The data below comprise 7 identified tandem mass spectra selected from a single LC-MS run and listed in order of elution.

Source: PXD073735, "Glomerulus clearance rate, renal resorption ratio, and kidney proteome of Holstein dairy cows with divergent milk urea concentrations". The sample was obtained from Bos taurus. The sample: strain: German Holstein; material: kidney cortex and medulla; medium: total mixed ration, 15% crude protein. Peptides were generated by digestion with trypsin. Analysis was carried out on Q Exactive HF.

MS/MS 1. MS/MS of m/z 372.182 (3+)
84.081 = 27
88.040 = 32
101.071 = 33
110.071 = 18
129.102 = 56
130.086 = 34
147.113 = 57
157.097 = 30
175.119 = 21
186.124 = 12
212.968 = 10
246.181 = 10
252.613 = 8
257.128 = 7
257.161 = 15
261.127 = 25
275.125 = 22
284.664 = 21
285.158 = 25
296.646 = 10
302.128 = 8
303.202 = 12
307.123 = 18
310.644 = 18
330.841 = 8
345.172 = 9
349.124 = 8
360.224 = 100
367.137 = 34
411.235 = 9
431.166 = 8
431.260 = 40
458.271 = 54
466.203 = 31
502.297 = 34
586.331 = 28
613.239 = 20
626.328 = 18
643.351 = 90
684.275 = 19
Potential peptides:
1. DNHVM(ox)AAGGVK, 99%
Modified residues: oxidation on M5
Bonds covered: 8 of 10
From protein: Nicotinate-nucleotide pyrophosphorylase [carboxylating] (QPRT, Q3T063)
Species: Bos taurus
Measured neutral mass: 1113.524 Da
Order not fixed by the main ion series: D1-H3
Explained peaks:
84.081 = 27 <K-NH3 immonium>
88.040 = 32 <a1>
101.071 = 33 <n/a>
110.071 = 18 <H immonium>
129.102 = 56 <y1-H2O>
130.086 = 34 <y1-NH3>
147.113 = 57 <y1>
157.097 = 30 <internal-GV>
175.119 = 21 <n/a>
186.124 = 12 <n/a>
212.968 = 10 <n/a>
246.181 = 10 <y2>
252.613 = 8 <n/a>
257.128 = 7 <n/a>
257.161 = 15 <n/a>
261.127 = 25 <n/a>
275.125 = 22 <n/a>
284.664 = 21 <n/a>
285.158 = 25 <n/a>
296.646 = 10 <n/a>
302.128 = 8 <n/a>
303.202 = 12 <y3>
307.123 = 18 <b5++>
310.644 = 18 <n/a>
330.841 = 8 <n/a>
345.172 = 9 <n/a>
349.124 = 8 <b3-H2O>
360.224 = 100 <y4>
367.137 = 34 <b3>
411.235 = 9 <n/a>
431.166 = 8 <n/a>
431.260 = 40 <y5>
458.271 = 54 <n/a>
466.203 = 31 <b4>
502.297 = 34 <y6>
586.331 = 28 <n/a>
613.239 = 20 <b5>
626.328 = 18 <n/a>
643.351 = 90 <n/a>
684.275 = 19 <b6>

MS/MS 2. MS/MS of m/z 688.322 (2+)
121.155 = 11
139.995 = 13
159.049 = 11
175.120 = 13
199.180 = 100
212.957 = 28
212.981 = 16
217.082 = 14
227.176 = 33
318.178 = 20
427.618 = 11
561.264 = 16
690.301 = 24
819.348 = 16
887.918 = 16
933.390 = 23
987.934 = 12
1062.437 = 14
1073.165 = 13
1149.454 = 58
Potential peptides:
1. LLSENEEDQGGGK, 99%
Modified residues: none
Bonds covered: 7 of 12
From protein: Microfibrillar-associated protein 3-like (MFAP3L, E1BB44)
Species: Bos taurus
Measured neutral mass: 1374.629 Da
Order not fixed by the main ion series: D8-Q9, G10-K13
Explained peaks:
121.155 = 11 <n/a>
139.995 = 13 <n/a>
159.049 = 11 <n/a>
175.120 = 13 <n/a>
199.180 = 100 <a2>
212.957 = 28 <n/a>
212.981 = 16 <n/a>
217.082 = 14 <internal-SE>
227.176 = 33 <b2>
318.178 = 20 <y4>
427.618 = 11 <n/a>
561.264 = 16 <y6>
690.301 = 24 <y7>
819.348 = 16 <y8>
887.918 = 16 <n/a>
933.390 = 23 <y9>
987.934 = 12 <n/a>
1062.437 = 14 <y10>
1073.165 = 13 <n/a>
1149.454 = 58 <y11>

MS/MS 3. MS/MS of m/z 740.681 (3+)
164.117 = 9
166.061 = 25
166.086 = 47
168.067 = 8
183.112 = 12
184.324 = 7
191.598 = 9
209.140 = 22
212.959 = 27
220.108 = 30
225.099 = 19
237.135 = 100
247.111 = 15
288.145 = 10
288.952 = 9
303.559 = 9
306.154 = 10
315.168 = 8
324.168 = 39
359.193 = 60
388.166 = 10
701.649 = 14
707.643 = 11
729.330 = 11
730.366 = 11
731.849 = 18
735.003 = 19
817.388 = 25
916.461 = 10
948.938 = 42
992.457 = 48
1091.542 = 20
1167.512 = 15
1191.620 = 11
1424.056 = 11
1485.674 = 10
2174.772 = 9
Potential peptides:
1. VHSPSGAVEEC(pam)HVSELEPDK, 90%
Modified residues: propionamide on C11
Bonds covered: 8 of 19
From protein: Filamin B (FLNB, E1BKX7)
Species: Bos taurus
Measured neutral mass: 2219.021 Da
Order not fixed by the main ion series: V1-H2, P4-V8, E9-C11, E15-E17, P18-K20
Explained peaks:
164.117 = 9 <n/a>
166.061 = 25 <n/a>
166.086 = 47 <n/a>
168.067 = 8 <n/a>
183.112 = 12 <n/a>
184.324 = 7 <n/a>
191.598 = 9 <n/a>
209.140 = 22 <a2>
212.959 = 27 <n/a>
220.108 = 30 <n/a>
225.099 = 19 <internal-HS>
237.135 = 100 <b2>
247.111 = 15 <n/a>
288.145 = 10 <n/a>
288.952 = 9 <n/a>
303.559 = 9 <n/a>
306.154 = 10 <b3-H2O>
315.168 = 8 <internal-SGAV>
324.168 = 39 <b3>
359.193 = 60 <y3>
388.166 = 10 <n/a>
701.649 = 14 <n/a>
707.643 = 11 <n/a>
729.330 = 11 <n/a>
730.366 = 11 <y6>
731.849 = 18 <n/a>
735.003 = 19 <precursor-NH3+++>
817.388 = 25 <y7>
916.461 = 10 <y8>
948.938 = 42 <y17++>
992.457 = 48 <y18++>
1091.542 = 20 <n/a>
1167.512 = 15 <b11>
1191.620 = 11 <n/a>
1424.056 = 11 <n/a>
1485.674 = 10 <y12>
2174.772 = 9 <n/a>

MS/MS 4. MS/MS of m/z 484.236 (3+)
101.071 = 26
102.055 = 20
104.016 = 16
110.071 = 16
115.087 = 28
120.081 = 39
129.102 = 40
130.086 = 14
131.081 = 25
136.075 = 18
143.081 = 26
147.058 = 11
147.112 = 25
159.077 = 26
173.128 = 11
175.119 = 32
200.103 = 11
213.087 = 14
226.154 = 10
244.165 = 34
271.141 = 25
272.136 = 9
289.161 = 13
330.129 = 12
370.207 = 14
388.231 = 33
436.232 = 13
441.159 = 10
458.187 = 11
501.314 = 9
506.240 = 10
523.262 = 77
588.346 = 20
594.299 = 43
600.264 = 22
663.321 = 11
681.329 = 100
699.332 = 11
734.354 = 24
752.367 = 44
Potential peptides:
1. AAQVDDVASASNFR, 98%
Modified residues: none
Bonds covered: 10 of 13
Measured neutral mass: 1449.686 Da
Order not fixed by the main ion series: N12-F13
Explained peaks:
101.071 = 26 <Q immonium>
102.055 = 20 <n/a>
104.016 = 16 <n/a>
110.071 = 16 <n/a>
115.087 = 28 <a2>
120.081 = 39 <F immonium>
129.102 = 40 <n/a>
130.086 = 14 <n/a>
131.081 = 25 <internal-AS-CO>
136.075 = 18 <n/a>
143.081 = 26 <b2>
147.058 = 11 <n/a>
147.112 = 25 <n/a>
159.077 = 26 <internal-AS>
173.128 = 11 <n/a>
175.119 = 32 <y1>
200.103 = 11 <internal-AQ>
213.087 = 14 <n/a>
226.154 = 10 <n/a>
244.165 = 34 <n/a>
271.141 = 25 <b3>
272.136 = 9 <n/a>
289.161 = 13 <n/a>
330.129 = 12 <internal-VDD>
370.207 = 14 <b4>
388.231 = 33 <n/a>
436.232 = 13 <y3>
441.159 = 10 <n/a>
458.187 = 11 <internal-QVDD>
501.314 = 9 <n/a>
506.240 = 10 <y4-NH3>
523.262 = 77 <y4>
588.346 = 20 <n/a>
594.299 = 43 <y5>
600.264 = 22 <b6>
663.321 = 11 <y6-H2O>
681.329 = 100 <y6>
699.332 = 11 <b7>
734.354 = 24 <y7-H2O>
752.367 = 44 <y7>

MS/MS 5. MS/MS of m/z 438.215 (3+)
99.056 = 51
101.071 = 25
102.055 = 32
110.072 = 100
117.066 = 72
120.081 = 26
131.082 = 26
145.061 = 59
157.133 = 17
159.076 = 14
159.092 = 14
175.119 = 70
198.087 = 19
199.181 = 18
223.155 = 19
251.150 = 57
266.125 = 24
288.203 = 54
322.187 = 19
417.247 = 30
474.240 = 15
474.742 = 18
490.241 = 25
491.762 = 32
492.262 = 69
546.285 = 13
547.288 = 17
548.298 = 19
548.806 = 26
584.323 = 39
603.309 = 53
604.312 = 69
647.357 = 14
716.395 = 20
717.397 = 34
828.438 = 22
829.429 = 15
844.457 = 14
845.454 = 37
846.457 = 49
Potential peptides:
1. HLLSQDEWER, 90%
Modified residues: none
Bonds covered: 3 of 9
From protein: Fatty acid synthase (FASN, Q71SP7)
Species: Bos taurus
Measured neutral mass: 1311.623 Da
Order not fixed by the main ion series: H1-L2, L3-E7, W8-E9
Explained peaks:
99.056 = 51 <n/a>
101.071 = 25 <Q immonium>
102.055 = 32 <E immonium>
110.072 = 100 <H immonium>
117.066 = 72 <n/a>
120.081 = 26 <n/a>
131.082 = 26 <n/a>
145.061 = 59 <n/a>
157.133 = 17 <n/a>
159.076 = 14 <n/a>
159.092 = 14 <W immonium>
175.119 = 70 <y1>
198.087 = 19 <n/a>
199.181 = 18 <n/a>
223.155 = 19 <a2>
251.150 = 57 <b2>
266.125 = 24 <n/a>
288.203 = 54 <n/a>
322.187 = 19 <n/a>
417.247 = 30 <n/a>
474.240 = 15 <n/a>
474.742 = 18 <n/a>
490.241 = 25 <y3>
491.762 = 32 <n/a>
492.262 = 69 <n/a>
546.285 = 13 <n/a>
547.288 = 17 <n/a>
548.298 = 19 <n/a>
548.806 = 26 <n/a>
584.323 = 39 <n/a>
603.309 = 53 <n/a>
604.312 = 69 <n/a>
647.357 = 14 <n/a>
716.395 = 20 <n/a>
717.397 = 34 <n/a>
828.438 = 22 <n/a>
829.429 = 15 <n/a>
844.457 = 14 <n/a>
845.454 = 37 <n/a>
846.457 = 49 <n/a>
Looks chimeric with: GSALHQLGEELR/3 at m/z 437.23, with 145.061 -> b2 | 288.203 -> y2 | 417.247 -> y3 | 546.285 -> y4 | 603.309 -> y5 | 716.395 -> y6 | 844.457 -> y7

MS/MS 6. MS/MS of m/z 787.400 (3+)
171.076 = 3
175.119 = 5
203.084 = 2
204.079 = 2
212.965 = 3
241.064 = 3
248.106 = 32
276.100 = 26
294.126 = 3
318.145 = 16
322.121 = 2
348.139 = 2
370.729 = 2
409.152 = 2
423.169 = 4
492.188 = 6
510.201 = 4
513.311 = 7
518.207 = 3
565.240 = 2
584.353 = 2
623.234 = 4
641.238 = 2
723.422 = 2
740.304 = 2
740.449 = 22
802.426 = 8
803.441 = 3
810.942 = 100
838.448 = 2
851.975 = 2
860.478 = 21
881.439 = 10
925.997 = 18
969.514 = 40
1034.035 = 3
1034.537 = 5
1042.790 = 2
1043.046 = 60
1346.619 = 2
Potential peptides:
1. TC(pam)FSMVPAVQQELDARPQLR, 90%
Modified residues: propionamide on C2
Bonds covered: 8 of 19
From protein: Isochorismatase domain-containing protein 2 (ISOC2, Q32KX0)
Species: Bos taurus
Measured neutral mass: 2359.178 Da
Order not fixed by the main ion series: T1-C2, P7-D14, A15-R16, P17-L19
Explained peaks:
171.076 = 3 <n/a>
175.119 = 5 <y1>
203.084 = 2 <n/a>
204.079 = 2 <n/a>
212.965 = 3 <n/a>
241.064 = 3 <n/a>
248.106 = 32 <a2>
276.100 = 26 <b2>
294.126 = 3 <internal-C(pam)F-CO>
318.145 = 16 <internal-SMV>
322.121 = 2 <internal-C(pam)F>
348.139 = 2 <n/a>
370.729 = 2 <y6++>
409.152 = 2 <internal-C(pam)FS>
423.169 = 4 <b3>
492.188 = 6 <b4-H2O>
510.201 = 4 <b4>
513.311 = 7 <y4>
518.207 = 3 <n/a>
565.240 = 2 <n/a>
584.353 = 2 <n/a>
623.234 = 4 <b5-H2O>
641.238 = 2 <b5>
723.422 = 2 <y6-NH3>
740.304 = 2 <b6>
740.449 = 22 <y6>
802.426 = 8 <y14-NH3++>
803.441 = 3 <n/a>
810.942 = 100 <y14++>
838.448 = 2 <y7-NH3>
851.975 = 2 <n/a>
860.478 = 21 <y15++>
881.439 = 10 <n/a>
925.997 = 18 <y16++>
969.514 = 40 <y17++>
1034.035 = 3 <y18-H2O++>
1034.537 = 5 <y18-NH3++>
1042.790 = 2 <n/a>
1043.046 = 60 <y18++>
1346.619 = 2 <n/a>

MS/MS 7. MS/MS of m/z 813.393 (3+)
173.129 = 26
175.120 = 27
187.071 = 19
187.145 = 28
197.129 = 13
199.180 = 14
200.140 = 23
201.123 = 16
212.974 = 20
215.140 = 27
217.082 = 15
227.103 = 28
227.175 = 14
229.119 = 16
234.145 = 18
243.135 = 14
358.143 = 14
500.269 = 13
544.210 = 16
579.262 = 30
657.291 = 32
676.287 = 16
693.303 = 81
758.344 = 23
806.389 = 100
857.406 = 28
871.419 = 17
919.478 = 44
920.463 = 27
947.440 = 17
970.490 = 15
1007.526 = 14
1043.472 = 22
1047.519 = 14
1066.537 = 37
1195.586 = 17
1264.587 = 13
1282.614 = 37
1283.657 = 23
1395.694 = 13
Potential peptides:
1. GEPEMIGTEVISEFLINSEESK, 99%
Modified residues: none
Bonds covered: 12 of 21
From protein: Trafficking protein particle complex subunit 8 (TRAPPC8, A0A3Q1N5L8)
Species: Bos taurus
Measured neutral mass: 2437.157 Da
Order not fixed by the main ion series: G1-E2, P3-M5, G7-V10, S18-E20, S21-K22
Explained peaks:
173.129 = 26 <internal-IS-CO>
175.120 = 27 <n/a>
187.071 = 19 <b2>
187.145 = 28 <n/a>
197.129 = 13 <n/a>
199.180 = 14 <internal-LI-CO>
200.140 = 23 <n/a>
201.123 = 16 <internal-IS>
212.974 = 20 <n/a>
215.140 = 27 <n/a>
217.082 = 15 <internal-SE>
227.103 = 28 <internal-EP>
227.175 = 14 <internal-LI>
229.119 = 16 <internal-EV>
234.145 = 18 <y2>
243.135 = 14 <n/a>
358.143 = 14 <internal-PEM>
500.269 = 13 <n/a>
544.210 = 16 <b5>
579.262 = 30 <y5>
657.291 = 32 <b6>
676.287 = 16 <y6-NH3>
693.303 = 81 <y6>
758.344 = 23 <n/a>
806.389 = 100 <y7>
857.406 = 28 <n/a>
871.419 = 17 <n/a>
919.478 = 44 <y8>
920.463 = 27 <n/a>
947.440 = 17 <n/a>
970.490 = 15 <n/a>
1007.526 = 14 <n/a>
1043.472 = 22 <b10>
1047.519 = 14 <n/a>
1066.537 = 37 <y9>
1195.586 = 17 <y10>
1264.587 = 13 <n/a>
1282.614 = 37 <y11>
1283.657 = 23 <n/a>
1395.694 = 13 <y12>